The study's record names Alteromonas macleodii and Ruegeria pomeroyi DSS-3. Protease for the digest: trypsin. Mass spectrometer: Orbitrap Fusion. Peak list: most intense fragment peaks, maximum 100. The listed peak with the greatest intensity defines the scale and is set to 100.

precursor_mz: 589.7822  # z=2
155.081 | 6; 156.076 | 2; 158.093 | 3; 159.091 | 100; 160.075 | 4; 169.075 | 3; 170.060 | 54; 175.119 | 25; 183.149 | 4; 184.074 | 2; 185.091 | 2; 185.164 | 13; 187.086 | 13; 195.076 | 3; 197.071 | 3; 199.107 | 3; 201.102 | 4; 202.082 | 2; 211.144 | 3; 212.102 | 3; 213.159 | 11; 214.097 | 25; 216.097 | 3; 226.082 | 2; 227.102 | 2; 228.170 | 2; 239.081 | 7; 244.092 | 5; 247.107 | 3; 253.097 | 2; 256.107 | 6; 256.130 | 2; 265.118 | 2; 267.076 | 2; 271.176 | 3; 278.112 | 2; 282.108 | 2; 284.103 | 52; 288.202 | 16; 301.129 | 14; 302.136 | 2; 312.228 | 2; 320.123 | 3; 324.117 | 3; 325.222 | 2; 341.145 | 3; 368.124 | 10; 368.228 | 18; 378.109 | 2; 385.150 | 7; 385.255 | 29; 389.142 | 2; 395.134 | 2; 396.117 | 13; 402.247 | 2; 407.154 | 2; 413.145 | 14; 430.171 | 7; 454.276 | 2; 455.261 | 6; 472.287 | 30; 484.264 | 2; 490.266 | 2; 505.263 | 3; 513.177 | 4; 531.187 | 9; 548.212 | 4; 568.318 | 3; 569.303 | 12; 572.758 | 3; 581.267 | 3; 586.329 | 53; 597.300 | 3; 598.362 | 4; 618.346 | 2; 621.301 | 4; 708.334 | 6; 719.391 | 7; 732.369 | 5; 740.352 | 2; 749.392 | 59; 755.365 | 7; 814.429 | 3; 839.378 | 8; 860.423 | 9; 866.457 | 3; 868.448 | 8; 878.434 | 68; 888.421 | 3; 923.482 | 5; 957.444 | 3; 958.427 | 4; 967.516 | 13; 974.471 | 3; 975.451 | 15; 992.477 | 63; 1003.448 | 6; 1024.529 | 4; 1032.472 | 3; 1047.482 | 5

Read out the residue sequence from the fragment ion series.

Given a precursor m/z of 589.7822 and a charge of 2+, the neutral mass equals 1177.550 Da.

y series, C-terminal end first, starting from the mass of water plus a proton (19.018):
y1 175.119: +156.101 = R
y2 288.202: +113.083 = L/I
y3 385.255: +97.053 = P
y4 472.287: +87.032 = S
y5 586.329: +114.042 = N
y6 749.392: +163.063 = Y
y7 878.434: +129.042 = E
y8 992.477: +114.043 = N
Delta (MH+ - last y): 186.08 = W

In the b series, reading runs from the N-terminus and begins at a proton (1.007):
b2 301.129: +300.122 = a gap that fits H + Y, or N + W (order open)
b3 430.171: +129.042 = E

The peptide that matches is WNEYNSPLR, with a calculated mass of 1177.552 Da. The ladders do not distinguish L from I.

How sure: firm
Labelled peaks:
158.093,y1-NH3+
159.091,W immonium
175.119,y1+
183.149,internal-PL-CO
185.091,internal-SP
202.082,internal-NS
211.144,internal-PL
216.097,internal-NE-CO
226.082,internal-NE-H2O
244.092,internal-NE
271.176,y2-NH3+
278.112,internal-YN
284.103,b2-NH3+
288.202,y2+
301.129,b2+
368.228,y3-NH3+
385.255,y3+
389.142,internal-NEY-H2O
407.154,internal-NEY
413.145,b3-NH3+
430.171,b3+
454.276,y4-H2O+
455.261,y4-NH3+
472.287,y4+
568.318,y5-H2O+
569.303,y5-NH3+
581.267,p-NH3++
586.329,y5+
732.369,y6-NH3+
749.392,y6+
860.423,y7-H2O+
878.434,y7+
974.471,y8-H2O+
975.451,y8-NH3+
992.477,y8+
Probable co-eluting peptide: GPTGFTLSEAAK (2+, m/z 589.81): b2+ 155.081, b3+ 256.130, y5+ 505.263, y6+ 618.346, y7+ 719.391, y8+ 866.457, y9+ 923.482, y10+ 1024.529